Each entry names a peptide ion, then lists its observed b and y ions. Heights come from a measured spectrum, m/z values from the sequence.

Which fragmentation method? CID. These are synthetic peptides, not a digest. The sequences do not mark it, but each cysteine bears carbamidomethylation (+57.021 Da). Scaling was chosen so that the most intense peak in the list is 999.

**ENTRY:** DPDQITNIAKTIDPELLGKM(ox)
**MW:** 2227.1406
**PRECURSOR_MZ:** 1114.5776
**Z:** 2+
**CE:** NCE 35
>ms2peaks
1057.064,999 y19^2
803.433,619 y7
1425.722,589 b13
1310.695,220 b12
951.024,150 y17^2
1008.538,130 y18^2
897.431,80 b8
1331.724,80 y12
918.460,70 y8
968.468,70 b9
1132.592,50 y10
1096.563,40 b10
1260.687,40 y11
1877.985,40 b17
577.338,30 y5
939.496,30 b17^2
1031.544,30 y9
1197.611,30 b11
1659.899,30 y15
351.170,20 y3
464.254,20 y4
569.257,20 b5
882.954,20 b16^2
1444.808,20 y13
1558.851,20 y14
1651.817,20 b15
1764.901,20 b16
456.173,10 b4
670.304,10 b6
784.347,10 b7
968.007,10 b18^2
$$$$

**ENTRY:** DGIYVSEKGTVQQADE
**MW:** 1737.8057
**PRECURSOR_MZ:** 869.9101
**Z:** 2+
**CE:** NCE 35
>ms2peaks
796.384,999 b15^2
812.397,678 y15^2
1149.579,655 b11
847.379,539 y8
738.870,505 b14^2
590.242,413 y5
1191.549,402 y11
1277.637,310 b12
1050.510,264 b10
703.352,230 b13^2
764.346,218 b7
689.310,184 y6
462.183,172 y4
727.344,172 y13^2
548.271,161 b5
790.358,126 y7
892.441,126 b8
639.322,115 b12^2
449.203,103 b4
949.463,103 b9
975.474,103 y9
1104.517,103 y10
1290.617,92 y12
1405.696,92 b13
635.304,80 b6
783.886,69 y14^2
334.124,57 y3
525.759,57 b10^2
575.293,57 b11^2
1476.733,57 b14
286.140,46 b3
263.087,34 y2
488.241,34 y9^2
645.812,34 y12^2
446.724,23 b8^2
552.762,23 y10^2
596.278,23 y11^2
1453.681,23 y13
$$$$

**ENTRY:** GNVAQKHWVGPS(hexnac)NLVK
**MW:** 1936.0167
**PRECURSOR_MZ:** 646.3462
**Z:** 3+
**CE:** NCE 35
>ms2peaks
510.772,999 b9^2
917.494,939 y7
732.865,599 b12^2
461.238,559 b8^2
833.949,480 y13^2
883.483,250 y14^2
1016.562,230 y8
798.431,210 y12^2
860.472,210 y6
539.283,190 b10^2
734.401,170 y11^2
735.390,170 b7
789.887,170 b13^2
1020.537,150 b9
271.140,130 b3
670.354,130 y10^2
601.824,120 y9^2
598.331,100 b6
342.177,80 b4
921.469,80 b8
470.236,70 b5
368.198,60 b7^2
1202.642,60 y9
846.429,50 b14^2
895.963,50 b15^2
430.740,40 y6^2
473.308,40 y4
1077.559,40 b10
359.265,30 y3
459.251,30 y7^2
587.809,30 b11^2
246.181,20 y2
299.669,20 b6^2
508.785,20 y8^2
1339.700,20 y10
382.213,10 y5^2
763.420,10 y5
$$$$

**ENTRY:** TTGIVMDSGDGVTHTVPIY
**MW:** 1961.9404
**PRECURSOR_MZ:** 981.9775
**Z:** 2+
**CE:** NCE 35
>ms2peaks
1571.737,999 b16
392.218,450 y3
891.441,290 b18^2
786.372,110 b16^2
834.898,100 b17^2
1491.678,70 y14
830.441,60 y7
1360.638,60 y13
1245.611,50 y12
718.344,40 b7
1133.514,40 b12
1158.579,40 y11
729.393,30 y6
736.838,30 b15^2
1101.557,30 y10
1590.747,30 y15
472.277,20 b5
603.317,20 b6
805.376,20 b8
929.509,20 y8
1234.562,20 b13
1371.621,20 b14
1472.669,20 b15
491.286,10 y4
686.314,10 b14^2
880.930,10 y17^2
$$$$

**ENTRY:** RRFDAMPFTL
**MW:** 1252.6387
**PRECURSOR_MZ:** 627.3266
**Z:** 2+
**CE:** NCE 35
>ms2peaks
477.271,999 y4
575.305,979 b4
777.382,290 b6
561.779,280 b9^2
511.255,270 b8^2
313.210,160 b2
437.721,160 b7^2
389.195,130 b6^2
608.311,110 y5
679.348,100 y6
460.278,90 b3
233.150,80 y2
646.342,60 b5
323.675,50 b5^2
380.218,40 y3
549.276,30 y9^2
1021.504,20 b8
1097.545,20 y9
$$$$

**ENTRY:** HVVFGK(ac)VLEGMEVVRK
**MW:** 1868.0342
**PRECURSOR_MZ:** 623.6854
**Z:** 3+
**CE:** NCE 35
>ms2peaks
816.961,999 y14^2
818.455,310 y7
866.495,240 y15^2
767.427,160 y13^2
809.467,150 b7
237.135,100 b2
710.398,100 b6
947.498,100 y8
861.972,80 b15^2
530.795,60 y9^2
580.329,60 y10^2
693.892,50 y12^2
355.703,40 b6^2
409.731,40 y7^2
474.253,40 y8^2
501.351,40 y4
630.393,40 y5
1060.582,40 y9
336.203,30 b3
405.237,30 b7^2
483.271,30 b4
761.434,30 y6
922.551,30 b8
303.214,20 y2
402.282,20 y3
461.779,20 b8^2
526.300,20 b9^2
665.382,20 y11^2
684.853,20 b12^2
1051.594,20 b9
1108.615,20 b10
1159.650,20 y10
242.139,10 b4^2
554.811,10 b10^2
734.387,10 b13^2
$$$$

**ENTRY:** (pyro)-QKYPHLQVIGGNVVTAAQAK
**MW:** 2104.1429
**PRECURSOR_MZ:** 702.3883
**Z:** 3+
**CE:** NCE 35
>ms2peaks
688.399,999 y7
589.330,549 y6
758.917,320 b14^2
1015.553,230 y11
545.806,220 b9^2
659.849,220 b12^2
750.393,170 b6
977.520,150 b8
489.264,130 b8^2
787.467,130 y8
488.283,100 y5
1090.604,100 b9
709.383,80 b13^2
574.317,70 b10^2
809.441,70 b15^2
851.984,70 y17^2
878.452,70 b7
417.246,60 y4
602.827,60 b11^2
637.309,60 b5
844.960,60 b16^2
958.532,60 y10
678.386,50 y14^2
880.478,50 b17^2
933.515,50 y18^2
980.026,50 b19^2
403.198,40 b3
564.822,40 y12^2
901.510,40 y9
944.507,40 b18^2
614.356,30 y13^2
734.928,30 y15^2
1128.637,30 y12
1147.626,30 b10
1204.647,30 b11
240.134,20 b2
346.208,20 y3
439.730,20 b7^2
508.280,20 y11^2
803.457,20 y16^2
1318.690,20 b12
375.700,10 b6^2
479.769,10 y10^2
500.250,10 b4
$$$$

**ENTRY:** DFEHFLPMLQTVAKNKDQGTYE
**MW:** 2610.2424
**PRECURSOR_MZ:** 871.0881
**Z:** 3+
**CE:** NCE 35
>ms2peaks
797.907,999 y14^2
789.357,750 b6
911.954,666 y16^2
1042.030,666 y18^2
968.496,583 y17^2
840.373,500 y7
741.365,416 y13^2
1008.006,416 b17^2
676.273,333 b5
1100.546,333 b19^2
1153.548,333 y10
680.324,250 b11^2
950.493,250 b16^2
954.416,250 y8
1017.450,250 b8
1082.511,250 y9
1110.560,250 y19^2
1151.070,250 b20^2
1175.081,250 y20^2
529.204,167 b4
565.771,167 b9^2
597.251,167 y5
626.812,167 y11^2
677.336,167 y12^2
765.376,167 b13^2
829.424,167 b14^2
1072.036,167 b18^2
1130.534,167 b9
1232.602,167 b21^2
712.278,83 y6
886.409,83 b7
1252.617,83 y11
1258.593,83 b10
$$$$

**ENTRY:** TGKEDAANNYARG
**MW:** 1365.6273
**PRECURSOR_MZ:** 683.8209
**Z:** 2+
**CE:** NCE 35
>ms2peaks
604.786,999 y11^2
951.428,969 y9
1080.470,959 y10
836.401,869 y8
765.364,679 y7
646.305,460 b12^2
694.327,450 y6
531.241,390 b5
602.278,360 b6
633.297,260 y12^2
580.284,250 y5
416.214,240 b4
673.315,170 b7
1064.464,170 b10
466.241,160 y4
532.736,160 b10^2
901.401,120 b9
787.358,110 b8
287.171,90 b3
303.178,80 y3
232.140,60 y2
540.739,50 y10^2
1135.501,40 b11
568.254,30 b11^2
476.218,20 y9^2
$$$$

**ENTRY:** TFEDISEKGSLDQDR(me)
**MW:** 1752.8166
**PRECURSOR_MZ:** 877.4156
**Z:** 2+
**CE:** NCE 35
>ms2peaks
804.385,999 y7
1148.554,509 y10
932.480,410 y8
1322.611,240 b12
631.323,230 y11^2
432.220,220 y3
753.358,220 y13^2
1061.522,190 y9
493.193,170 b4
747.363,170 y6
1565.697,170 b14
688.836,150 y12^2
1261.638,100 y11
547.247,90 y4
660.331,70 y5
826.892,70 y14^2
604.296,60 b11^2
574.781,50 y10^2
693.309,50 b6
1007.468,50 b9
1207.584,50 b11
606.277,40 b5
822.352,40 b7
1505.708,40 y13
249.123,30 b2
466.743,30 y8^2
547.754,30 b10^2
1094.500,30 b10
1450.670,30 b13
378.166,20 b3
950.447,20 b8
1376.665,20 y12
304.162,10 y2
661.809,10 b12^2
$$$$

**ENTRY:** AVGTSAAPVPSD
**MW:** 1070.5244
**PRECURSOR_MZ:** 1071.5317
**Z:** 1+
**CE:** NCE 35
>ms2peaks
754.409,999 b9
514.251,549 y5
585.288,180 y6
938.494,160 b11
318.130,150 y3
558.288,150 b7
901.426,110 y10
655.341,50 b8
487.251,40 b6
656.325,40 y7
743.357,30 y8
844.405,30 y9
851.462,20 b10
$$$$

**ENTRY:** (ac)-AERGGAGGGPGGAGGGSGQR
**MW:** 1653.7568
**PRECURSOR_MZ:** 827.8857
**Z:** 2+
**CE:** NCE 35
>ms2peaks
706.841,999 y18^2
1256.573,420 y17
698.322,400 b8
900.428,390 y11
1071.493,380 y14
618.295,290 y7
755.343,260 b9
957.450,250 y12
1037.476,250 b13
1014.471,220 y13
584.279,170 b6
746.354,170 y9
966.439,170 b12
803.375,160 y10
1480.652,160 b19
1094.497,150 b14
399.199,140 b3
689.333,140 y8
909.417,130 b11
1199.551,130 y16
561.274,120 y6
641.300,120 b7
1151.519,110 b15
1208.540,110 b16
1295.572,90 b17
1142.530,80 y15
1352.594,70 b18
504.252,60 y5
360.199,50 y3
513.242,50 b5
852.396,50 b10
426.702,40 b10^2
447.231,40 y4
456.220,40 b4
483.723,40 b12^2
771.362,40 y19^2
450.718,30 y11^2
600.279,30 y16^2
628.790,30 y17^2
676.801,30 b18^2
303.178,20 y2
479.228,10 y12^2
536.250,10 y14^2
547.752,10 b14^2
571.768,10 y15^2
740.830,10 b19^2
$$$$

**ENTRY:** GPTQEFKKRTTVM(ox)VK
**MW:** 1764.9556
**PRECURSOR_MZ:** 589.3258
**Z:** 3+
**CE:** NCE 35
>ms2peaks
755.924,999 y12^2
806.448,814 y13^2
691.895,518 y11^2
810.432,444 b14^2
627.374,407 y10^2
553.839,296 y9^2
788.394,296 b7
489.792,259 y8^2
760.898,259 b13^2
660.299,222 b6
458.748,148 b8^2
425.744,111 y7^2
536.799,111 b9^2
694.380,111 y6
513.230,74 b5
637.846,74 b11^2
687.380,74 b12^2
916.489,74 b8
246.181,37 y2
256.129,37 b3
384.188,37 b4
$$$$